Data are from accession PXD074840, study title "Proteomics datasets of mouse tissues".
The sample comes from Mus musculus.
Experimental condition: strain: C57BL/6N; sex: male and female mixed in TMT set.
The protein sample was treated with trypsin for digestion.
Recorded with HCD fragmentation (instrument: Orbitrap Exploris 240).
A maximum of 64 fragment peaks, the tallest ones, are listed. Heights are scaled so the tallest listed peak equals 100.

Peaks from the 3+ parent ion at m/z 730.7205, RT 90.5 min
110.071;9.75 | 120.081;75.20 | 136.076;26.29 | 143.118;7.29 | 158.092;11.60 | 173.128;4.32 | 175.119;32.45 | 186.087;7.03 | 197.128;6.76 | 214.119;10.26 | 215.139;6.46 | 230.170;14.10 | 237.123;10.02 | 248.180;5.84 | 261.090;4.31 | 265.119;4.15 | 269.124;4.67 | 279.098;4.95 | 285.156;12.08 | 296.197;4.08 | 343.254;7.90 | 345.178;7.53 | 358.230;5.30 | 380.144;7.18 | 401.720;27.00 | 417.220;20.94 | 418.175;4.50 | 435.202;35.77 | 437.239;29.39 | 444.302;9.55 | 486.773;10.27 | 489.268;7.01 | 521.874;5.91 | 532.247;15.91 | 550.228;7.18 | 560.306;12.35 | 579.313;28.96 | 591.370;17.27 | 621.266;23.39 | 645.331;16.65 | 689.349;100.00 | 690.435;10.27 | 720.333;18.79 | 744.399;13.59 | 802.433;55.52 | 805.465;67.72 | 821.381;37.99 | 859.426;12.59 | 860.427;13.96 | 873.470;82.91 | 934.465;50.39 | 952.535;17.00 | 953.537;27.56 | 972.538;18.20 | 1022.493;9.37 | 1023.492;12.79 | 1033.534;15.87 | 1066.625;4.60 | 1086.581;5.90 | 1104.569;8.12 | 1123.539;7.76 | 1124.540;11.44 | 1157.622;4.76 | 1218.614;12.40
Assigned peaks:
175.119  y1 +R
435.202  y3 +ME
550.228  y4 +D
621.266  y5 +A
720.333  y6 +V
821.381  y7 +T
934.465  y8 +L
1033.534  y9 +V
1104.569  y10 +A
1218.614  y11 +N
358.230  b1 +[TMT6plex]-Q
489.268  b2 +M
560.306  b3 +A
689.349  b4 +E
802.433  b5 +I
873.470  b6 +A
972.538  b7 +V
1086.581  b8 +N
1157.622  b9 +A
158.092  y1-NH3
418.175  y3-NH3
186.087  int(NA)
197.128  int(LT-H2O)
214.119  int(VN)
215.139  int(LT)
261.090  int(ME)
285.156  int(AVN)
230.170  intact tag
Peptide matches:
1) [TMT6plex]-QMAEIAVNAVLTVADMER: very strong, 99%
Mods: a TMT 6/10/11-plex tag on the N-terminus
Formula: C90[13C]4H161N24[15N]O30S2
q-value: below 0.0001
Precursor neutral mass: 2189.140 Da
Stretches of unproven order: M16-E17